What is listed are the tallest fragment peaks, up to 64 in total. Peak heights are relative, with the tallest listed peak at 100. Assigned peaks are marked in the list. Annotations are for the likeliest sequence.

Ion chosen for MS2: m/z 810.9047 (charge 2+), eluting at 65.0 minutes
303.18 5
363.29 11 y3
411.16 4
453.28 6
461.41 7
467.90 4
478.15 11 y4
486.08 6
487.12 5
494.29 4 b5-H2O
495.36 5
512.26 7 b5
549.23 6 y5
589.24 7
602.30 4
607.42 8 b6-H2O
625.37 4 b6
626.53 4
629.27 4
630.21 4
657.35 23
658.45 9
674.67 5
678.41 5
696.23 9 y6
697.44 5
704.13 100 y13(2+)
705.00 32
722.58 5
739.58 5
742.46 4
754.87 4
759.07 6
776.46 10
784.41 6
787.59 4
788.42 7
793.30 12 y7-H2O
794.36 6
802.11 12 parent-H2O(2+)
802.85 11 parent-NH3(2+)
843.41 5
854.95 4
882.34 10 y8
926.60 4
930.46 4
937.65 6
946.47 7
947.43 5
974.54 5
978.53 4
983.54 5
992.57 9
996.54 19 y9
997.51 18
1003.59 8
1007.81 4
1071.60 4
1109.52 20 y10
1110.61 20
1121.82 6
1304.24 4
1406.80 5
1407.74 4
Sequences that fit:
1. ITPSILNADFADMGR	99%
Mods: none
Chemical formula: C70H113N19O23S
Theoretical neutral mass: 1619.7977 Da
Precursor error: -1.8 ppm
Intensity explained: 42%
Cleavages seen: 8 of 14
Protein: Ribulose-phosphate 3-epimerase (rpe, U1GN83)
Residues: 5-19
Taxon: Cutibacterium granulosum
Precursor neutral mass: 1619.795 Da
Order not fixed by the main ion series: I1-T2, P3-I5, A8-D9, M13-R15

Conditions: Source organism: Cutibacterium granulosum DSM 20700. Cleavage enzyme: trypsin. Recorded with CID fragmentation (instrument: Orbitrap Fusion Lumos). The fragment scans are low resolution (about ±0.5 m/z).